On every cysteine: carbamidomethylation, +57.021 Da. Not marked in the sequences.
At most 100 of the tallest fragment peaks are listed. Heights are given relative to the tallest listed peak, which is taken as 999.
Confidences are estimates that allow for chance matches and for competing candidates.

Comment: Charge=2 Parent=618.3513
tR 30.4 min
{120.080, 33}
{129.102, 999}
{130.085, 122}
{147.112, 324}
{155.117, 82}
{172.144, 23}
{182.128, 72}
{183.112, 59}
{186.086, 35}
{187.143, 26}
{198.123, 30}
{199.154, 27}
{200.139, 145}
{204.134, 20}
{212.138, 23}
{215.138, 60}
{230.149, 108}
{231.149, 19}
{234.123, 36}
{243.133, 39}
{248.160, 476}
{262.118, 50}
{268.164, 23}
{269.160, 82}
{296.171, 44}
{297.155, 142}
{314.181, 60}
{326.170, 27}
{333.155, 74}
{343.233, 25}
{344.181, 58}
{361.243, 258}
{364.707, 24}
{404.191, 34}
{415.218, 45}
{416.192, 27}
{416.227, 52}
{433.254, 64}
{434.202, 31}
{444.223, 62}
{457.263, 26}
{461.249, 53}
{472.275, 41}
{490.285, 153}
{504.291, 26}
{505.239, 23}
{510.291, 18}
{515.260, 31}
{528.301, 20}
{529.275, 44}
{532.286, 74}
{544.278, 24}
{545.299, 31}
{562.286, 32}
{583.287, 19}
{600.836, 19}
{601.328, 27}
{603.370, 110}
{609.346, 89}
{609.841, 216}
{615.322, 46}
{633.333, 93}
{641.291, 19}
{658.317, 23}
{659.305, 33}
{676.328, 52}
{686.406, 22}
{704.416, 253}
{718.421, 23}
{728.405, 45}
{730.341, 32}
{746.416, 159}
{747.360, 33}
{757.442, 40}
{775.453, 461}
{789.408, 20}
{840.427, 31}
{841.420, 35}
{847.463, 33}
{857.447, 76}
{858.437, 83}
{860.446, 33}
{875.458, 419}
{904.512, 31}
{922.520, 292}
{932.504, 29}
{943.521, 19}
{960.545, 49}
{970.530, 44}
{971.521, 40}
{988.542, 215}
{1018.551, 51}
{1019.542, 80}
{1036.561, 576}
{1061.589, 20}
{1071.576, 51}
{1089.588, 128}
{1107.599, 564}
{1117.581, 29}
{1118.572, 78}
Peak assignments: y1 +K = 147.112 | y2 +T = 248.160 | y3 +L = 361.243 | y4 +E = 490.285 | y5 +L = 603.370 | y6 +T = 704.416 | y7 +A = 775.453 | y8 +F = 922.520 | y9 +N = 1036.561 | y10 +A = 1107.599 | b2 +KA = 200.139 | b3 +N = 314.181 | b4 +F = 461.249 | b5 +A = 532.286 | b6 +T = 633.333 | b7 +L = 746.416 | b8 +E = 875.458 | b9 +L = 988.542 | b10 +T = 1089.588 | b10^2 = 545.299 | y1-H2O = 129.102 | y1-NH3 = 130.085 | y2-H2O = 230.149 | y3-H2O = 343.233 | y4-H2O = 472.275 | y6-H2O = 686.406 | y7-H2O = 757.442 | y8-H2O = 904.512 | y9-H2O = 1018.551 | y9-NH3 = 1019.542 | b2-H2O = 182.128 | b2-NH3 = 183.112 | b3-H2O = 296.171 | b3-NH3 = 297.155 | b4-NH3 = 444.223 | b5-NH3 = 515.260 | b6-H2O = 615.322 | b7-H2O = 728.405 | b7-H2O^2 = 364.707 | b8-H2O = 857.447 | b8-NH3 = 858.437 | b9-H2O = 970.530 | b9-NH3 = 971.521 | b10-H2O = 1071.576 | a2 = 172.144 | a4 = 433.254 | a5 = 504.291 | a7 = 718.421 | a8 = 847.463 | a9 = 960.545 | a10 = 1061.589 | parent-H2O^2 = 609.346 | parent-NH3^2 = 609.841 | int AN = 186.086 | int TL-CO = 187.143 | int TL = 215.138 | int NF-CO = 234.123 | int LE = 243.133 | int NF = 262.118 | int TLE-H2O = 326.170 | int ANF = 333.155 | int TLE = 344.181 | int ANFA = 404.191 | int ATLE = 415.218 | int NFAT = 434.202 | int TLEL = 457.263 | immonium F = 120.080
Candidate sequences:
* KANFATLELTK | firm, 99%
Modifications: none | Elemental formula: C56H94N14O17 | Share of listed intensity explained: 89% | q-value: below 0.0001 | Source protein: 3-hydroxyacyl-CoA dehydrogenase, NAD-binding (Fjoh_4753, A5FAL7) | Location: 328-338 | Species: Flavobacterium johnsoniae | Observed mass: 1234.688 Da | Residues whose order the peaks leave open: none

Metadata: Sample origin: Flavobacterium johnsoniae UW101. Sample conditions: strain: UW101; extract: SDS-PAGE gel bands, trypsin digest. Proteins were proteolysed with trypsin. The mass spectrometer was Orbitrap Fusion Lumos.